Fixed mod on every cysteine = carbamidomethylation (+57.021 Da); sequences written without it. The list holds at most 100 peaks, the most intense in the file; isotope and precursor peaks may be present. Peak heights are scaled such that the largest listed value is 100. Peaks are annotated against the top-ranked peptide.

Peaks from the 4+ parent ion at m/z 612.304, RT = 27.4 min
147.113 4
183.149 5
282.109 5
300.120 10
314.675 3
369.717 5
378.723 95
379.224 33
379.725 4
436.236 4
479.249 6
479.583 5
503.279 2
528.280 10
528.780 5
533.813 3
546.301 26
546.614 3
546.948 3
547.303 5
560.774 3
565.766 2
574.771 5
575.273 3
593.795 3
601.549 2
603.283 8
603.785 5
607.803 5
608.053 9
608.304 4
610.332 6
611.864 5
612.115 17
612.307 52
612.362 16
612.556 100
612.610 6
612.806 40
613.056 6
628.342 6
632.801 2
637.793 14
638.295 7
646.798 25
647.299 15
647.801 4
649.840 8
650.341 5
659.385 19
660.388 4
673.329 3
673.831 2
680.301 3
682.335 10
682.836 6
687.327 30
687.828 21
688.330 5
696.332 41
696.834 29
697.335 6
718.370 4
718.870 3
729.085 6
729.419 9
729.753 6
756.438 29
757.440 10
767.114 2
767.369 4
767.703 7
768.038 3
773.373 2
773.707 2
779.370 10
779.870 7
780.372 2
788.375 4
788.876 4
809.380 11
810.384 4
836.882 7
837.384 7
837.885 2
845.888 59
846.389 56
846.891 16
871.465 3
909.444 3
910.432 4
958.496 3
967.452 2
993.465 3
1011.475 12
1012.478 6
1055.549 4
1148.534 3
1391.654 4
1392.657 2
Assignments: 147.113 [y(1) +K], 546.301 [y(5)], 659.385 [y(6) +L], 756.438 [y(7) +P], 378.723 [y(7)(2+)], 871.465 [y(8) +D], 436.236 [y(8)(2+)], 958.496 [y(9) +S], 1055.549 [y(10) +P], 528.280 [y(10)(2+)], 649.840 [y(13)(2+) +GSV], 718.370 [y(14)(2+) +H], 479.249 [y(14)(3+)], 546.614 [y(16)(3+) +TT], 809.380 [b(7)], 910.432 [b(8) +T], 1011.475 [b(9) +T], 1148.534 [b(10) +H], 574.771 [b(10)(2+)], 603.283 [b(11)(2+) +G], 646.798 [b(12)(2+) +S], 1391.654 [b(13) +V], 696.332 [b(13)(2+)], 788.375 [b(15)(2+) +PS], 845.888 [b(16)(2+) +D], 767.369 [b(22)(3+)], 369.717 [y(7)-18(2+)], 993.465 [b(9)-18], 565.766 [b(10)-18(2+)], 637.793 [b(12)-18(2+)], 687.327 [b(13)-18(2+)], 779.370 [b(15)-18(2+)], 836.882 [b(16)-18(2+)], 607.803 [p-18(4+)], 608.053 [p-17(4+)], 612.307 [p(4+)], 282.109 [int(PSD-18)], 300.120 [int(PSD)], 610.332 [int(PLGRAD)], 379.224 [y(7)(2+) M+1], 379.725 [y(7)(2+) M+2], 479.583 [y(14)(3+) M+1], 528.780 [y(10)(2+) M+1], 546.948 [y(16)(3+) M+1], 547.303 [y(5) M+1], 575.273 [b(10)(2+) M+1], 603.785 [b(11)(2+) M+1], 608.304 [p-17(4+) M+1], 612.556 [p(4+) M+1], 612.806 [p(4+) M+2], 613.056 [p(4+) M+3], 638.295 [b(12)-18(2+) M+1], 647.299 [b(12)(2+) M+1], 647.801 [b(12)(2+) M+2], 650.341 [y(13)(2+) M+1], 660.388 [y(6) M+1], 687.828 [b(13)-18(2+) M+1], 688.330 [b(13)-18(2+) M+2], 696.834 [b(13)(2+) M+1], 697.335 [b(13)(2+) M+2], 718.870 [y(14)(2+) M+1], 757.440 [y(7) M+1], 767.703 [b(22)(3+) M+1], 768.038 [b(22)(3+) M+2], 779.870 [b(15)-18(2+) M+1], 780.372 [b(15)-18(2+) M+2], 788.876 [b(15)(2+) M+1], 810.384 [b(7) M+1], 837.384 [b(16)-18(2+) M+1], 837.885 [b(16)-18(2+) M+2], 846.389 [b(16)(2+) M+1], 846.891 [b(16)(2+) M+2], 1012.478 [b(9) M+1], 1392.657 [b(13) M+1]
Likeliest peptide: TTRTFSDTTHGSVPSDPLGRADK
Probability correct: 99%
Chemical formula: C102H164N32O38
Calculated monoisotopic mass: 2445.1884 Da
Protein match: Leucine zipper protein 1 (LUZP1, Q86V48)
Location: 507-529
Order taken from the database: T1-D7, G19-D22

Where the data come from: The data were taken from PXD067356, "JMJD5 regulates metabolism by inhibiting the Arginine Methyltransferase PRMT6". Species in the dataset: Homo sapiens and Mus musculus. The sample: genotype: JMJD5 wild type. The protein sample was treated with trypsin for digestion. The fragmentation method was HCD, and the measurements were made on Orbitrap Fusion Lumos.